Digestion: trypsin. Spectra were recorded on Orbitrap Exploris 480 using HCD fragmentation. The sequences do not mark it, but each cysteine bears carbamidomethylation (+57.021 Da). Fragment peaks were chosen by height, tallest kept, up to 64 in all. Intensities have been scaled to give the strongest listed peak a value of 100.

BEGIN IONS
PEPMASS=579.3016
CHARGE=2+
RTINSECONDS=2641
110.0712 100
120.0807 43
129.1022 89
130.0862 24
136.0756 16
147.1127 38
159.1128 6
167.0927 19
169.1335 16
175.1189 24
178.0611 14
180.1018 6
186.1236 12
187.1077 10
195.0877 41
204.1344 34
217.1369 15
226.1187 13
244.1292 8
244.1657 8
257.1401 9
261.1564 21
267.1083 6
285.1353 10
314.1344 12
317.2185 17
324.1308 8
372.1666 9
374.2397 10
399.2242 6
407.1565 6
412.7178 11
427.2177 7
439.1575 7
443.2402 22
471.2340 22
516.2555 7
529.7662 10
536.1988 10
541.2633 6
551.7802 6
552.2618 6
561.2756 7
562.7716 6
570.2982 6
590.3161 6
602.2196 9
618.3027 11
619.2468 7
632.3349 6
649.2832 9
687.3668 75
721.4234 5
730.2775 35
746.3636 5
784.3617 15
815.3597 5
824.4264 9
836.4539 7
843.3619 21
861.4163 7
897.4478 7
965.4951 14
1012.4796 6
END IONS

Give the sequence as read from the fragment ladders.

The precursor ion (m/z 579.3016, charge 2+) has a neutral mass of 1156.589 Da.

y ions, from the C-terminus, starting at water plus a proton (19.018):
y1 147.1127: +128.0949 = K
y2 261.1564: +114.0437 = N
y3 374.2397: +113.0833 = L/I
y5 590.3161: +216.0764 = a gap that fits D + T, or E + S (order open)
y6 687.3668: +97.0507 = P
y7 824.4264: +137.0596 = H
Last y -> MH+ (whole peptide): 333.17 = residues left unassigned

b ladder, read from the N-terminal end, beginning with a proton (1.007):
b2 187.1077: +186.1004 = a gap that fits S + V (order open)
b4 471.2340: +284.1263 = a gap that fits F + H (order open)
b(n) 784.3617: +313.1277 = residues left unassigned
b(n) 897.4478: +113.0861 = L/I
From the last b ion to the whole peptide (MH+, less water): 242.14 = a gap that fits E + L/I, or K + N (order open)

Between the cleavages of b 187.1077 and y 824.4264, by the precursor mass: 147.07 = F

Reading, N- to C-terminus: (186.1004 Da)FHP(216.0764 Da)LNK (unresolved stretches are given as masses). Leu and Ile weigh the same, so both are written L.

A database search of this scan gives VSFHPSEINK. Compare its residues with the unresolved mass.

186.1004: VS, 186.100 by calculation
216.0764: SE, 216.075 by calculation
The peptide's calculated mass is 1156.588 Da.

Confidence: 0.99
Ion assignments: 110.0712 is immonium H; 120.0807 is immonium F; 129.1022 is y1-H2O; 130.0862 is y1-NH3; 147.1127 is y1; 159.1128 is a2; 187.1077 is b2; 244.1292 is y2-NH3; 257.1401 is int. FH-CO; 261.1564 is y2; 285.1353 is int. FH; 314.1344 is int. PSE; 372.1666 is int. SFH; 374.2397 is y3; 412.7178 is y7++; 427.2177 is int. PSEI; 443.2402 is a4; 471.2340 is b4; 529.7662 is y9++; 541.2633 is int. PSEIN; 570.2982 is p-H2O++; 590.3161 is y5; 687.3668 is y6; 784.3617 is b7; 824.4264 is y7; 897.4478 is b8
Likely interfering peptide: GHEDYQIIGK (2+, m/z 580.29): 195.0877 is b2; 204.1344 is y2; 317.2185 is y3; 324.1308 is b3; 439.1575 is b4; 602.2196 is b5; 721.4234 is y6; 730.2775 is b6; 836.4539 is y7; 843.3619 is b7; 965.4951 is y8